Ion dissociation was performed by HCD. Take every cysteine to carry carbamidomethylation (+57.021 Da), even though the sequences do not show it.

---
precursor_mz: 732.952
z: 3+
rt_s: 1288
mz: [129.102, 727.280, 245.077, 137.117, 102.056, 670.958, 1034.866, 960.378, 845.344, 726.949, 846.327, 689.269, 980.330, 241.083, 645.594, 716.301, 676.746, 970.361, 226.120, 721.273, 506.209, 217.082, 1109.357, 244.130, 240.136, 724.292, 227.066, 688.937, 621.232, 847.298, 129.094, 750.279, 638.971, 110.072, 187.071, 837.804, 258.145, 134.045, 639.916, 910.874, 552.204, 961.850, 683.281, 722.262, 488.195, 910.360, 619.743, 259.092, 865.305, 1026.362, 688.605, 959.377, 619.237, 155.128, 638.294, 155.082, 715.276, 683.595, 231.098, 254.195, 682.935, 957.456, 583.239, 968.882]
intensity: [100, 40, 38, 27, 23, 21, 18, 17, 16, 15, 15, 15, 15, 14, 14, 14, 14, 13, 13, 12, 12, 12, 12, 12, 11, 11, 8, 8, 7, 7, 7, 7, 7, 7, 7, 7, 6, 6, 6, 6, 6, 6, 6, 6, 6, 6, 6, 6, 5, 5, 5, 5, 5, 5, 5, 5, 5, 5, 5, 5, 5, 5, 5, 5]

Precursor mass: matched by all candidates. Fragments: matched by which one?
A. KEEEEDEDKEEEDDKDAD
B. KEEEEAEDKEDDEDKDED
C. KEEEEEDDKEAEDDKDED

It is B, KEEEEAEDKEDDEDKDED.

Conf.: near certain
Peak identities: imm E 102.056, y1 134.045, internal EE-CO 231.098, b2-H2O 240.136, internal EE-H2O 241.083, internal DK 244.130, y2-H2O 245.077, b2 258.145, internal EE 259.092, y4-H2O 488.195, y4 506.209, y10++ 619.237, y10++ 13C 619.743, y5 621.232, y11++ 676.746, b12-H2O++ 715.276, b6 716.301, b12++ 724.292, prec-H2O+++ 726.949, prec-NH3+++ 727.280, y6 750.279, b14-NH3++ 837.804, b7 845.344, b14++ 846.327, y7-H2O 847.298, y7 865.305, b15++ 910.360, b16-NH3++ 959.377, b8 960.378, y16-NH3++ 961.850, y16++ 970.361, y8 980.330, y17-NH3++ 1026.362, y17++ 1034.866, y9 1109.357